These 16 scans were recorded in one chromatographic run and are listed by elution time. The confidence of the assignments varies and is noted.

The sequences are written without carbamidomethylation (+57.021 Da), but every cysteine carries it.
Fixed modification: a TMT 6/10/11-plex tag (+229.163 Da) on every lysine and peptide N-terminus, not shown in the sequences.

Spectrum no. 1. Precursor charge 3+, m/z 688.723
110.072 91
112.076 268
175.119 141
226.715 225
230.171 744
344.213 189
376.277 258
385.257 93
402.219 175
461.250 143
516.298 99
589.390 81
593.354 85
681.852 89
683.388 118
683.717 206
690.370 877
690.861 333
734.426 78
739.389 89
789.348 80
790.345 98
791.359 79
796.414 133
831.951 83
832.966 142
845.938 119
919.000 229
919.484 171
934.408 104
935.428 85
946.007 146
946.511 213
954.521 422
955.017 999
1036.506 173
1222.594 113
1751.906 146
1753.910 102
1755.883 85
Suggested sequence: GDEEELSKENVK
Confidence: good, 90%
Runners-up: -
Share of listed intensity explained: 17%
Stretches of unproven order: G1-D2, L6-E9, N10-V11
Peak identities: 230.17 cleaved tag, 376.28 y1, 402.22 b2, 589.39 y3, 789.35 b5

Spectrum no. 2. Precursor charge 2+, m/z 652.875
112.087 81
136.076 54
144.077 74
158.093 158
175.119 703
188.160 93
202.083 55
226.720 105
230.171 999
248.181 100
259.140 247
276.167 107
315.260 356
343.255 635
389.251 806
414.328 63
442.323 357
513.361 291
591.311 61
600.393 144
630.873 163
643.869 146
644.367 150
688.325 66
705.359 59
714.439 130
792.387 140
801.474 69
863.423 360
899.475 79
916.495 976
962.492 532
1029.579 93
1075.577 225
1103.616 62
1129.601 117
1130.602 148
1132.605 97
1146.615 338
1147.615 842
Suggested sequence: LVASNSDITR
Confidence: good, 90%
Runners-up: -
Share of listed intensity explained: 76%
Taxon: Arabidopsis thaliana
Stretches of unproven order: none
Peak identities: 112.09 R-NH3 immonium, 158.09 y1-NH3, 175.12 y1, 202.08 SN internal, 230.17 cleaved tag, 259.14 y2-NH3, 276.17 y2, 315.26 a1, 343.26 b1, 389.25 y3, 414.33 a2, 442.32 b2, 513.36 b3, 591.31 y5, 600.39 b4, 643.87 prec-H2O^2, 644.37 prec-NH3^2, 688.33 y6-NH3, 705.36 y6, 714.44 b5, 792.39 y7, 801.47 b6, 863.42 y8, 899.48 b7-NH3, 916.50 b7, 962.49 y9, 1029.58 b8

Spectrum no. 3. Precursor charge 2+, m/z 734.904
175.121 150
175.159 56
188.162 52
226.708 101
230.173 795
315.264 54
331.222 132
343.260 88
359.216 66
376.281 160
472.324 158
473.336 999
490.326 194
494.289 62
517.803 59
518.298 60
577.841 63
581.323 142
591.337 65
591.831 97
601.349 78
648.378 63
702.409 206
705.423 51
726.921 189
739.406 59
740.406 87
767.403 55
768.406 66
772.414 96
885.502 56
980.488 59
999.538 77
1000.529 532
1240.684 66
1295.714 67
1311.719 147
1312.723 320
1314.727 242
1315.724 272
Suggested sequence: TYSWPDNK
Confidence: good, 90%
Runners-up: -
Share of listed intensity explained: 28%
Stretches of unproven order: P5-D6
Peak identities: 230.17 cleaved tag, 331.22 b1, 376.28 y1, 490.33 y2, 494.29 b2, 581.32 b3, 702.41 y4, 739.41 a4, 767.40 b4

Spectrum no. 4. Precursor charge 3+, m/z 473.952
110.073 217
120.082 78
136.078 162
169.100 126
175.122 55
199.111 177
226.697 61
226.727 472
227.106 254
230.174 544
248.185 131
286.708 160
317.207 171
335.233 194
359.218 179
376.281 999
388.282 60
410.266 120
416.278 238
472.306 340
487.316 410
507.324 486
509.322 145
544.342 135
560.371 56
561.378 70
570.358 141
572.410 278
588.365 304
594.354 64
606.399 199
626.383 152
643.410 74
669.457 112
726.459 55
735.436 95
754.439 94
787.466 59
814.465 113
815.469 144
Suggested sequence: SVATPEVMK
Confidence: firm, 99%
Runners-up: -
Share of listed intensity explained: 58%
Stretches of unproven order: none
Peak identities: 199.11 TP internal, 227.11 PE internal, 230.17 cleaved tag, 317.21 b1, 359.22 y4-H2O^2, 376.28 y1, 388.28 a2, 416.28 b2, 487.32 b3, 507.32 y2, 560.37 a4, 570.36 b4-H2O, 588.37 b4, 606.40 y3, 735.44 y4, 814.47 b6, 815.47 y5-NH3

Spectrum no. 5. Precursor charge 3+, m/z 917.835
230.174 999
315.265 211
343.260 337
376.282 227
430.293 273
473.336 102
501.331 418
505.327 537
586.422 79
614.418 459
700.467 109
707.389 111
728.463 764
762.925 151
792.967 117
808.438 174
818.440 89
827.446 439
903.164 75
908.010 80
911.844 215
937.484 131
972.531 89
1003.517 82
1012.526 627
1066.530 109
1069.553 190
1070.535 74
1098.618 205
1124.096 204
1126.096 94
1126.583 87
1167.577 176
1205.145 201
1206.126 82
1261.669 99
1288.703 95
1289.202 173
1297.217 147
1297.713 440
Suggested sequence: LSALNPGTDEKTEETSDEK
Confidence: firm, 99%
Runners-up: -
Share of listed intensity explained: 83%
Taxon: Arabidopsis thaliana
Stretches of unproven order: P6-D9, S16-D17
Peak identities: 230.17 cleaved tag, 315.27 a1, 343.26 b1, 376.28 y1, 430.29 b2, 473.34 a3, 501.33 b3, 505.33 y2, 586.42 a4, 614.42 b4, 700.47 a5, 707.39 y4, 728.46 b5, 762.93 y9^2, 792.97 b11^2, 808.44 y5, 818.44 y10-H2O^2, 827.45 y10^2, 908.01 b13^2, 937.48 y6, 972.53 b14^2, 1003.52 y14-H2O^2, 1012.53 y14^2, 1066.53 y7, 1069.55 y15^2, 1098.62 b9, 1124.10 b17^2, 1126.10 y16^2, 1126.58 y16^2+i, 1167.58 y8

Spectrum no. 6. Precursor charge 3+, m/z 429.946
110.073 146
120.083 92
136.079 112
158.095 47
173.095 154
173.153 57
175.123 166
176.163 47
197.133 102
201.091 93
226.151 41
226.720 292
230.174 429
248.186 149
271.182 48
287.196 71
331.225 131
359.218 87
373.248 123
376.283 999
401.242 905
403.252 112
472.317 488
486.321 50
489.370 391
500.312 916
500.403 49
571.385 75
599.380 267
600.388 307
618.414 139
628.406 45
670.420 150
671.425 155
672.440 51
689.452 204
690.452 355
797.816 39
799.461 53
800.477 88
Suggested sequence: GNVVAELK
Confidence: firm, 99%
Runners-up: -
Share of listed intensity explained: 66%
Stretches of unproven order: none
Peak identities: 173.10 AE-CO internal, 201.09 AE internal, 230.17 cleaved tag, 287.20 b1, 373.25 a2, 376.28 y1, 401.24 b2, 472.32 a3, 489.37 y2, 500.31 b3, 571.39 a4, 599.38 b4, 618.41 y3, 670.42 b5, 689.45 y4, 799.46 b6

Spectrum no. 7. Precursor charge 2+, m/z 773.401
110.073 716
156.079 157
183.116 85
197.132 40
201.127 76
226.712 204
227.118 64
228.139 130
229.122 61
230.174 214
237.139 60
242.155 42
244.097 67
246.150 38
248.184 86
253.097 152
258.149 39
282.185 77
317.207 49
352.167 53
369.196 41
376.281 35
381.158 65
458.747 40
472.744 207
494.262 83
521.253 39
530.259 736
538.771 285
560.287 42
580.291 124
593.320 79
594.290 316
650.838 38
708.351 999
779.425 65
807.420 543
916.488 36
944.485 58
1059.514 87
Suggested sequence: SFEDVHDQIQV
Confidence: firm, 99%
Runners-up: -
Share of listed intensity explained: 77%
Stretches of unproven order: F2-E3, Q10-V11
Peak identities: 110.07 H immonium, 228.14 y2-H2O, 229.12 y2-NH3, 230.17 cleaved tag, 237.14 VH internal, 242.16 QI internal, 244.10 DQ internal, 246.15 y2, 253.10 HD internal, 317.21 b1, 352.17 DVH internal, 381.16 HDQ internal, 472.74 b6^2, 521.25 b7-H2O^2, 530.26 b7^2, 593.32 b3, 594.29 b8^2, 650.84 b9^2, 708.35 b4, 779.43 a5, 807.42 b5, 916.49 a6, 944.49 b6, 1059.51 b7

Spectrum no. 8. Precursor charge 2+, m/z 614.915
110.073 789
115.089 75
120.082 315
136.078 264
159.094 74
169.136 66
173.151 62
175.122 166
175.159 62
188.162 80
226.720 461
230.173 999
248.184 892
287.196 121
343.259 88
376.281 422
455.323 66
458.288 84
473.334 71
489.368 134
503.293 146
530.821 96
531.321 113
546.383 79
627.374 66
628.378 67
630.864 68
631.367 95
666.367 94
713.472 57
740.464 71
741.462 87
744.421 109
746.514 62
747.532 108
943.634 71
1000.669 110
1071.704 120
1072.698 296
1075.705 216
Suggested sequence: GPVSGILK
Confidence: good, 90%
Runners-up: -
Share of listed intensity explained: 26%
Stretches of unproven order: P2-V3, S4-G5
Peak identities: 230.17 cleaved tag, 287.20 b1, 376.28 y1, 455.32 a3, 489.37 y2, 627.37 b5, 740.46 b6, 746.51 y5

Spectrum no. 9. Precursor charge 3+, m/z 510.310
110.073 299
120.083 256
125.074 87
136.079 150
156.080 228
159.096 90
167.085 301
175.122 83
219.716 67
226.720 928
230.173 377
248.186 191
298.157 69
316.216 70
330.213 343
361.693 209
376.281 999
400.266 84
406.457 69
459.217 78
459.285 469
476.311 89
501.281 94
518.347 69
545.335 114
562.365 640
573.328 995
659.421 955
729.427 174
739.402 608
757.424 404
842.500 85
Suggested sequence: TQNPSLPWK
Confidence: firm, 99%
Runners-up: -
Share of listed intensity explained: 64%
Stretches of unproven order: T1-Q2, P4-S5
Peak identities: 159.10 W immonium, 230.17 cleaved tag, 330.21 y3^2, 376.28 y1, 459.29 b2, 545.34 a3, 562.37 y2, 573.33 b3, 659.42 y3, 729.43 a5, 739.40 b5-H2O, 757.42 b5

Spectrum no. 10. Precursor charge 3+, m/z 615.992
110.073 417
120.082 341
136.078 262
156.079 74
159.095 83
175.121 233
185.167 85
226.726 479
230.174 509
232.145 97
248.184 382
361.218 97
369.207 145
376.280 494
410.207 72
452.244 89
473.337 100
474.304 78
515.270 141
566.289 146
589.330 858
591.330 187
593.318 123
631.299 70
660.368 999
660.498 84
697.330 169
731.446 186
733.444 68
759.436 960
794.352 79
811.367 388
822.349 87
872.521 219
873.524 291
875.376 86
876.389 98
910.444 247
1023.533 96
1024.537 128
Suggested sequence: MLDAVLVNM[Oxidation]NMHGR
Confidence: fair, 65%
Runners-up: MLDAVLVNMNM[Oxidation]HGR, speculative, 35%
The site of the modification is ambiguous.
Peak identities (first sequence): 110.07 H immonium, 175.12 y1, 230.17 cleaved tag, 232.15 y2, 361.22 b1, 369.21 y3, 474.30 b2, 589.33 b3, 660.37 b4, 697.33 y6-CH4SO, 731.45 a5, 759.44 b5, 811.37 y7-CH4SO, 872.52 b6, 875.38 y7, 910.44 y8-CH4SO, 1023.53 y9-CH4SO

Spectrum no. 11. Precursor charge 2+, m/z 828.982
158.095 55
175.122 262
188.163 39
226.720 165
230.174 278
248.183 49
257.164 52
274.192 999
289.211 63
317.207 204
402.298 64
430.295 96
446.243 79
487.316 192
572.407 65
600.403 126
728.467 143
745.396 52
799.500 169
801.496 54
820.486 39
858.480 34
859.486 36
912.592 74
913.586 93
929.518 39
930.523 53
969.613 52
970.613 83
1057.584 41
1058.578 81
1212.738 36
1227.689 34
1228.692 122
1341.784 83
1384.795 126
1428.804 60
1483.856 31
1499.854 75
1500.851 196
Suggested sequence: SLGIQAIGLEGDVR
Confidence: firm, 99%
Runners-up: -
Share of listed intensity explained: 70%
Stretches of unproven order: L9-E10, G11-D12
Peak identities: 158.10 y1-NH3, 175.12 y1, 230.17 cleaved tag, 257.16 y2-NH3, 274.19 y2, 289.21 a1, 317.21 b1, 402.30 a2, 430.30 b2, 446.24 y4, 487.32 b3, 572.41 a4, 600.40 b4, 728.47 b5, 745.40 y7, 799.50 b6, 858.48 y8, 859.49 y8+i, 912.59 b7, 929.52 y9, 969.61 b8, 1057.58 y10, 1227.69 y12

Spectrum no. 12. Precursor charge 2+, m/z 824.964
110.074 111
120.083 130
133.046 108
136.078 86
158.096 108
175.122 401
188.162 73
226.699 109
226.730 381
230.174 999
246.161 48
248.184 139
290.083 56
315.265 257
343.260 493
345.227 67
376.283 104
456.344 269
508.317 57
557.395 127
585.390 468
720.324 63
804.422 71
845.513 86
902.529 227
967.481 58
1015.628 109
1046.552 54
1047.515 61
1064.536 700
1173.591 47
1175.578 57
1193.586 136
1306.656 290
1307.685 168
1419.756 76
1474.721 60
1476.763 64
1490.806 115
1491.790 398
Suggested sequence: LLEPYGICEVAR
Confidence: firm, 99%
Runners-up: -
Share of listed intensity explained: 72%
Stretches of unproven order: C8-E9
Peak identities: 133.05 C(cam) immonium, 136.08 Y immonium, 158.10 y1-NH3, 175.12 y1, 230.17 cleaved tag, 246.16 y2, 290.08 CE internal, 315.27 a1, 343.26 b1, 345.23 y3, 456.34 b2, 557.40 a3, 585.39 b3, 720.32 PYGICE internal, 804.42 y7, 845.51 b5, 902.53 b6, 967.48 y8, 1015.63 b7, 1047.52 y9-NH3, 1064.54 y9, 1175.58 y10-H2O, 1193.59 y10, 1306.66 y11

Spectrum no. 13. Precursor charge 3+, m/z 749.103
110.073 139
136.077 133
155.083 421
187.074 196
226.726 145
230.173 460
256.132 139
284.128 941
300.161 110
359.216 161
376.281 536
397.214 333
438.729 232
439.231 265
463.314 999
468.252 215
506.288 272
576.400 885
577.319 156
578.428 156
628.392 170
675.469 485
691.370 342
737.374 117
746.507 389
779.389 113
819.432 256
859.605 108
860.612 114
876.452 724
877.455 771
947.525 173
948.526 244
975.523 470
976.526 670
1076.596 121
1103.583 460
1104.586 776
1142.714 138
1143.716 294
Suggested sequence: EFANQGVQPGELAVISK
Confidence: firm, 99%
Runners-up: -
Share of listed intensity explained: 70%
Stretches of unproven order: A3-N4, P9-L12
Peak identities: 155.08 PG internal, 187.07 GE internal, 230.17 cleaved tag, 284.13 PGE internal, 300.16 GEL internal, 359.22 b1, 376.28 y1, 397.21 PGEL internal, 463.31 y2, 468.25 PGELA internal, 506.29 b2, 576.40 y3, 675.47 y4, 691.37 b4, 746.51 y5, 819.43 b5, 876.45 b6, 877.46 b6+i, 947.53 a7, 975.52 b7, 1103.58 b8, 1142.71 y9

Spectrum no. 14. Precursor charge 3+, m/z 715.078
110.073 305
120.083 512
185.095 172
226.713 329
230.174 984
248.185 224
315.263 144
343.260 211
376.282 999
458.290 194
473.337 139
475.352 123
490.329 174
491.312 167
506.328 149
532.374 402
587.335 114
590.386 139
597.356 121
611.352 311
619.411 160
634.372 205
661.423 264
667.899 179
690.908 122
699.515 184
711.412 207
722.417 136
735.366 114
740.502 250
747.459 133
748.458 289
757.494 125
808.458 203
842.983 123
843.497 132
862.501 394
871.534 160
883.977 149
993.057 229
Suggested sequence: YILENFSGESLEGVK
Confidence: firm, 99%
Runners-up: -
Share of listed intensity explained: 44%
Stretches of unproven order: Y1-I2, F6-L11
Peak identities: 120.08 F immonium, 230.17 cleaved tag, 376.28 y1, 475.35 y2, 506.33 b2, 532.37 y3, 619.41 b3, 661.42 y4, 748.46 b4, 862.50 b5

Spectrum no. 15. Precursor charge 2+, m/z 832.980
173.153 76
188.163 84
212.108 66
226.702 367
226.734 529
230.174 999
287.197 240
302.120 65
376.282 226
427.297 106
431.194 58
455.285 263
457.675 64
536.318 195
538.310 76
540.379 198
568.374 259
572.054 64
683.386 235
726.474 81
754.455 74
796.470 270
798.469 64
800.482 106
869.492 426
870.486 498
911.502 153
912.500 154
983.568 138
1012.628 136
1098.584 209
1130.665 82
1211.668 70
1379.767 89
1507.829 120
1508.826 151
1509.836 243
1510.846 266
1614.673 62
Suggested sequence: GPALWDIFCK
Confidence: firm, 99%
Runners-up: -
Share of listed intensity explained: 50%
Stretches of unproven order: P2-A3
Peak identities: 230.17 cleaved tag, 287.20 b1, 376.28 y1, 427.30 a3, 455.29 b3, 536.32 y2, 540.38 a4, 568.37 b4, 683.39 y3, 754.46 b5, 796.47 y4, 869.49 b6, 911.50 y5, 912.50 y5+i

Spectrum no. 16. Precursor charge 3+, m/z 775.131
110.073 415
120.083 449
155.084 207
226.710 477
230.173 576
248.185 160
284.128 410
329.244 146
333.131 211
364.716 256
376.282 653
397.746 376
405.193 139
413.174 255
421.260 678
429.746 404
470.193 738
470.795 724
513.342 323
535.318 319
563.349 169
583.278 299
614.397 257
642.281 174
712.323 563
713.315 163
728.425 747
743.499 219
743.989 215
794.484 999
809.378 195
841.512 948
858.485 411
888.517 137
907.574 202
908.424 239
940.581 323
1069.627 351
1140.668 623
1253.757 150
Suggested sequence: QIQELVEAIVLPM[Oxidation]THK
Confidence: firm, 99%
Runners-up: -
Share of listed intensity explained: 51%
Stretches of unproven order: Q1-E4, V10-L11, P12-M13
Peak identities: 110.07 H immonium, 230.17 cleaved tag, 376.28 y1, 397.75 y5-CH4SO^2, 429.75 y5^2, 513.34 y2, 614.40 y3, 728.43 b4, 794.48 y5-CH4SO, 841.51 b5, 858.49 y5, 907.57 y6-CH4SO, 940.58 b6, 1069.63 b7, 1140.67 b8, 1253.76 b9

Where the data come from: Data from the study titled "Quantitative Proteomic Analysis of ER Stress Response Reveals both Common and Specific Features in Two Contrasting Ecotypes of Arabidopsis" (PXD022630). Derived from Arabidopsis thaliana. The sample: material: whole seedlings. The sample was digested using trypsin. MS/MS on Q Exactive, fragmentation by HCD.